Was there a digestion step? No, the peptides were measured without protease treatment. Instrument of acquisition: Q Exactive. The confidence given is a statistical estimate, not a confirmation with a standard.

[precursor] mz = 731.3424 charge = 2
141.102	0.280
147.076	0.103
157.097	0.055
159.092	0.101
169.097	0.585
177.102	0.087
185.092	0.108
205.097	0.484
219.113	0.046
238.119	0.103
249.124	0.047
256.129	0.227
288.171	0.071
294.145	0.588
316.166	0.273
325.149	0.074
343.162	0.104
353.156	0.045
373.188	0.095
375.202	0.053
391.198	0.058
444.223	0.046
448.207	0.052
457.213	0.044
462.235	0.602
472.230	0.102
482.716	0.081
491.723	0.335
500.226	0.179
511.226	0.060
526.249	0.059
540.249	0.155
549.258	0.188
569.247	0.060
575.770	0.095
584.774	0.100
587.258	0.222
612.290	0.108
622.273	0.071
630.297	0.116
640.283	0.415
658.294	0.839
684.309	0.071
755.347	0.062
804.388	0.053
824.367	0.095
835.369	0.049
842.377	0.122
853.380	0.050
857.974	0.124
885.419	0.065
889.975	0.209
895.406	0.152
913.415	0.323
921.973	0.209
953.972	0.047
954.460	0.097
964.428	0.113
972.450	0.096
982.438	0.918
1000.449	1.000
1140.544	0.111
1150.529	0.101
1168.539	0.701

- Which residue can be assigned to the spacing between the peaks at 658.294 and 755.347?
  Delta = 97.053; match: proline (P) (residue mass 97.053).

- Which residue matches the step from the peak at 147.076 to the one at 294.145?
  The separation is 147.069, consistent with phenylalanine (F) at residue mass 147.068.

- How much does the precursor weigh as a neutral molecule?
  (m/z − 1.00728) × 2 = 1460.670 Da.

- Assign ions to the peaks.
  147.076	y2
294.145	y3
462.235	y5
804.388	y9
205.097	b2
500.226	b5
587.258	b6
658.294	b7
755.347	b8
842.377	b9
913.415	b10
457.213	b10++
1000.449	b11
1168.539	b13
584.774	b13++
569.247	b6-H2O
640.283	b7-H2O
824.367	b9-H2O
895.406	b10-H2O
448.207	b10-H2O++
982.438	b11-H2O
491.723	b11-H2O++
540.249	b12-H2O++
1150.529	b13-H2O
575.770	b13-H2O++
177.102	a2
472.230	a5
630.297	a7
885.419	a10
972.450	a11
1140.544	a13
141.102	internal AP-CO
157.097	internal PS-CO
169.097	internal AP
185.092	internal PS
219.113	internal AF
238.119	internal SAP-H2O
256.129	internal SAP
316.166	internal PAF
343.162	internal SAPS
353.156	internal GTGH
373.188	internal PAFG

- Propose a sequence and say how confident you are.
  {"FGTGHSAPSASPAFGA": 0.99}

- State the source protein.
  Nuclear pore complex protein Nup153 (Nup153, E9Q3G8, Mus musculus), residues 1293 to 1308.

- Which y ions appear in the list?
  y2, y3, y5 and y9.

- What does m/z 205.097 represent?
  mz=205.097; ion=b2; description=the first 2 residues (FG), charge 1+

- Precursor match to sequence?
  Referenced to the computed m/z of 731.3415, the error is +1.2 ppm.